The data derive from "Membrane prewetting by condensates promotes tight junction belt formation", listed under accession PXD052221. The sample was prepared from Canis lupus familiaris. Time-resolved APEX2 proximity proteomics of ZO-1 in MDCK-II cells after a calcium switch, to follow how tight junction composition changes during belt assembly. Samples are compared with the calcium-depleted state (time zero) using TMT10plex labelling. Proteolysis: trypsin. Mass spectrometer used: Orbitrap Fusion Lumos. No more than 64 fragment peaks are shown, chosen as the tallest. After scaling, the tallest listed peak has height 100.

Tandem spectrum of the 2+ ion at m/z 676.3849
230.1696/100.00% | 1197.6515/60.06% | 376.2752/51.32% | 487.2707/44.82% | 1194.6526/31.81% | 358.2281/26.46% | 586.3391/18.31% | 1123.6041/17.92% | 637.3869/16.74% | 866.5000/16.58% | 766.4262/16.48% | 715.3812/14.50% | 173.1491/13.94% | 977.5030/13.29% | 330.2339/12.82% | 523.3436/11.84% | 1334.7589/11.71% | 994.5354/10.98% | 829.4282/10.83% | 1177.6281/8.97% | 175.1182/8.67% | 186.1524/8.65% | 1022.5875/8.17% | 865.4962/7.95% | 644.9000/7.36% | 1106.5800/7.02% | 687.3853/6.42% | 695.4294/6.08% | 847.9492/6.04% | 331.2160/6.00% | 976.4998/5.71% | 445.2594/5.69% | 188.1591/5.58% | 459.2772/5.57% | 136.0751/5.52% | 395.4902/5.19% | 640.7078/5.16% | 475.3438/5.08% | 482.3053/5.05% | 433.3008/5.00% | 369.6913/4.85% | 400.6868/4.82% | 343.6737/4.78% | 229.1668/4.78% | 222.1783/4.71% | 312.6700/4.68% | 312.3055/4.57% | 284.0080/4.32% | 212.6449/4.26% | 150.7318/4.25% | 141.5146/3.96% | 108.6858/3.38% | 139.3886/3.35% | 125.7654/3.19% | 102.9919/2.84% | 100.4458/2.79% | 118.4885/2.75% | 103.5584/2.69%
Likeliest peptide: [+229.1629]-QEVENFK[+229.1629]
Confidence: 99%
Mods: a TMT 6/10/11-plex tag on the N-terminus and a TMT 6/10/11-plex tag on K7
Molecular formula: C55[13C]8H100N12[15N]2O18
Monoisotopic mass: 1350.7549 Da
Precursor mass error: +0.2 ppm
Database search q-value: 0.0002
Order not fixed by the main ion series: none
Explained peaks:
230.1696/100.00% <whole tag> | 1197.6515/60.06% <n/a> | 376.2752/51.32% <y(1)+> | 487.2707/44.82% <b(2)+> | 1194.6526/31.81% <n/a> | 358.2281/26.46% <b(1)+> | 586.3391/18.31% <b(3)+> | 1123.6041/17.92% <n/a> | 637.3869/16.74% <y(3)+> | 866.5000/16.58% <n/a> | 766.4262/16.48% <y(4)+> | 715.3812/14.50% <b(4)+> | 173.1491/13.94% <n/a> | 977.5030/13.29% <n/a> | 330.2339/12.82% <a(1)+> | 523.3436/11.84% <y(2)+> | 1334.7589/11.71% <n/a> | 994.5354/10.98% <y(6)+> | 829.4282/10.83% <b(5)+> | 1177.6281/8.97% <n/a> | 175.1182/8.67% <n/a> | 186.1524/8.65% <n/a> | 1022.5875/8.17% <n/a> | 865.4962/7.95% <y(5)+> | 644.9000/7.36% <n/a> | 1106.5800/7.02% <n/a> | 687.3853/6.42% <a(4)+> | 695.4294/6.08% <n/a> | 847.9492/6.04% <n/a> | 331.2160/6.00% <n/a> | 976.4998/5.71% <b(6)+> | 445.2594/5.69% <n/a> | 188.1591/5.58% <n/a> | 459.2772/5.57% <a(2)+> | 136.0751/5.52% <n/a> | 395.4902/5.19% <n/a> | 640.7078/5.16% <n/a> | 475.3438/5.08% <n/a> | 482.3053/5.05% <n/a> | 433.3008/5.00% <n/a> | 369.6913/4.85% <n/a> | 400.6868/4.82% <n/a> | 343.6737/4.78% <n/a> | 229.1668/4.78% <n/a> | 222.1783/4.71% <n/a> | 312.6700/4.68% <n/a> | 312.3055/4.57% <n/a> | 284.0080/4.32% <n/a> | 212.6449/4.26% <n/a> | 150.7318/4.25% <n/a> | 141.5146/3.96% <n/a> | 108.6858/3.38% <n/a> | 139.3886/3.35% <n/a> | 125.7654/3.19% <n/a> | 102.9919/2.84% <n/a> | 100.4458/2.79% <n/a> | 118.4885/2.75% <n/a> | 103.5584/2.69% <n/a>